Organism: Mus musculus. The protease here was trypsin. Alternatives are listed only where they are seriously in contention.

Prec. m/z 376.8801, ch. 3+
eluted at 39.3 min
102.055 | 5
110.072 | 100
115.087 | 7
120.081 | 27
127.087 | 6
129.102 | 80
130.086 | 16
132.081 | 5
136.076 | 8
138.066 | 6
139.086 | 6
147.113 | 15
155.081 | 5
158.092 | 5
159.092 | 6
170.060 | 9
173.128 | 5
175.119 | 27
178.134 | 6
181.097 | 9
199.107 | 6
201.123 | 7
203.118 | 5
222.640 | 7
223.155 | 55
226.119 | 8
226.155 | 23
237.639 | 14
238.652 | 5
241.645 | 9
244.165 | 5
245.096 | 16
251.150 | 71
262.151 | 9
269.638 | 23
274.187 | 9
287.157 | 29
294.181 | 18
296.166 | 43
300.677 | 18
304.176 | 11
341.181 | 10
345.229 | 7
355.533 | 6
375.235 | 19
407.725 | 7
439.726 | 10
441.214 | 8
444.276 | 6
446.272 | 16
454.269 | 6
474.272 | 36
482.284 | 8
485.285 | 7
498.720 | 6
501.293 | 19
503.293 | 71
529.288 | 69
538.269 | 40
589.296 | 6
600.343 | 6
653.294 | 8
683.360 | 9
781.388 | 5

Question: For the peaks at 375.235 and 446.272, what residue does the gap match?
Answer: With a residue mass of 71.037, alanine (A) matches the gap of 71.037.

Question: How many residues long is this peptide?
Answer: Peptide length = 11 residues.

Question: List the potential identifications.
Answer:
1. FRPAGPGATVR [99%]

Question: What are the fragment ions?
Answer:
F immonium: 120.081
y1-NH3: 158.092
y1: 175.119
int PAG: 226.119
y2: 274.187
y6(2+): 300.677
b2: 304.176
y3: 375.235
y4: 446.272
y5-H2O: 485.285
a5: 501.293
y5: 503.293
b5: 529.288
y6: 600.343
b7: 683.360
Looks chimeric with: HLPKDPM[Oxidation]FK, 3+, precursor 376.87. Ions: y1 147.113, b2 251.150, y2 294.181, y3 441.214, y4 538.269, y5 653.294, y6 781.388